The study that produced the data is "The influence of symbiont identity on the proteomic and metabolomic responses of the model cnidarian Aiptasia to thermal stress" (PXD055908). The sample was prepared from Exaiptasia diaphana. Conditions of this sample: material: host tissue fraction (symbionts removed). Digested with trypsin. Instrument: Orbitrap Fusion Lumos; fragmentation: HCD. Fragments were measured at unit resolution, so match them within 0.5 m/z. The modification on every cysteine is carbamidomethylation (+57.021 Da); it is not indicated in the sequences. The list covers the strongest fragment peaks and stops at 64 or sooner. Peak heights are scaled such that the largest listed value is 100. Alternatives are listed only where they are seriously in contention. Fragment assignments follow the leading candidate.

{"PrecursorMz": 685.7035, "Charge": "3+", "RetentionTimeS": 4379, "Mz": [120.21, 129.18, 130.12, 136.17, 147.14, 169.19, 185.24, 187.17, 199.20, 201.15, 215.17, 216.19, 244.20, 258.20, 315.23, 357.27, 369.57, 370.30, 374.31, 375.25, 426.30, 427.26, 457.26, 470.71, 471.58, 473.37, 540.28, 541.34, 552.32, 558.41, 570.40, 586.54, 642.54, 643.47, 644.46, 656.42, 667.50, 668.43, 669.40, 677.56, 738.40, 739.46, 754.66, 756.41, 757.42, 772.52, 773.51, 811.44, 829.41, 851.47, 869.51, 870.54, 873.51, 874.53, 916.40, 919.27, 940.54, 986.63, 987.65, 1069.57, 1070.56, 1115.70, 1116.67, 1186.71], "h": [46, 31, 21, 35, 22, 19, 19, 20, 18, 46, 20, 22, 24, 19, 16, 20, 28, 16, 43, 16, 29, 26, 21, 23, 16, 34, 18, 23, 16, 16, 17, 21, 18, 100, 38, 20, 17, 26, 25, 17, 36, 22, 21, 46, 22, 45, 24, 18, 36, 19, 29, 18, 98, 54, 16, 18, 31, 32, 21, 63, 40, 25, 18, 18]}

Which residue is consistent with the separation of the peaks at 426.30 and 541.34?
Taking the difference yields 115.04, in agreement with aspartate (D), residue mass 115.03.

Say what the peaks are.
147.14 (y1 +K); 374.31 (y3 +NL); 473.37 (y4 +V); 586.54 (y5 +L); 643.47 (y6 +G); 772.52 (y7 +E); 873.51 (y8 +T); 986.63 (y9 +I); 1115.70 (y10 +E); 558.41 (y10 2+); 1186.71 (y11 +A); 169.19 (b2 +PA); 426.30 (b5 +LSG); 541.34 (b6 +D); 756.41 (b8 +QS); 869.51 (b9 +L); 940.54 (b10 +A); 470.71 (b10 2+); 1069.57 (b11 +E); 642.54 (b13 2+ +IT); 129.18 (y1-H2O); 357.27 (y3-NH3); 738.40 (b8-H2O); 851.47 (b9-H2O); 375.25 (y3 M+1); 644.46 (y6 M+1); 739.46 (b8-H2O M+1); 757.42 (b8 M+1); 773.51 (y7 M+1); 870.54 (b9 M+1); 874.53 (y8 M+1); 987.65 (y9 M+1); 1070.56 (b11 M+1); 1116.67 (y10 M+1)

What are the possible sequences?
PALSGDQSLAEITEGLVNLK, probability 0.99